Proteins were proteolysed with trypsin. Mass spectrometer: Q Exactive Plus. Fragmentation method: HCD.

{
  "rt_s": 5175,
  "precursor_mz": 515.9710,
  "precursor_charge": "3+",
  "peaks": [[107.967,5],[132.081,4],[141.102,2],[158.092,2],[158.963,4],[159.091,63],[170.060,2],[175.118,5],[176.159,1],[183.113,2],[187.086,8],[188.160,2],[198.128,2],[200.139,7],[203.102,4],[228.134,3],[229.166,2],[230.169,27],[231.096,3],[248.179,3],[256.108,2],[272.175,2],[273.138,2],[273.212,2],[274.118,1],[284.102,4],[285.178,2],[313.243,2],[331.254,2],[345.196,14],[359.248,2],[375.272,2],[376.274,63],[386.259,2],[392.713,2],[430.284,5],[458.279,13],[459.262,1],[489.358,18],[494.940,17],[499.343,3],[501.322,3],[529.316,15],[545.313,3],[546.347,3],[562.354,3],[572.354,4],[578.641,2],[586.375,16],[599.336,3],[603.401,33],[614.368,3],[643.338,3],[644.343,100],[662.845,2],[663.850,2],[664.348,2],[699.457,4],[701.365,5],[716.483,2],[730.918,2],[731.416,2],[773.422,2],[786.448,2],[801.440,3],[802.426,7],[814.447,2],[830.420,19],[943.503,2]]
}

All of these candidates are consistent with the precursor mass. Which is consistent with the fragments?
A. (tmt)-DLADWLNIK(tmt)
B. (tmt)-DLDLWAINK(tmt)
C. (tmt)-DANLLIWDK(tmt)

A: (tmt)-DLADWLNIK(tmt).

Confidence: almost certain
Annotated peaks: 376.27 y1 +K(tmt), 489.36 y2 +I, 603.40 y3 +N, 716.48 y4 +L, 345.20 b1 +(tmt)-D, 458.28 b2 +L, 529.32 b3 +A, 644.34 b4 +D, 830.42 b5 +W, 943.50 b6 +L, 359.25 y1-NH3, 586.38 y3-NH3, 699.46 y4-NH3, 430.28 a2, 501.32 a3, 802.43 a5, 200.14 int(LN-CO), 228.13 int(LN), 159.09 imm(W), 230.17 intact tag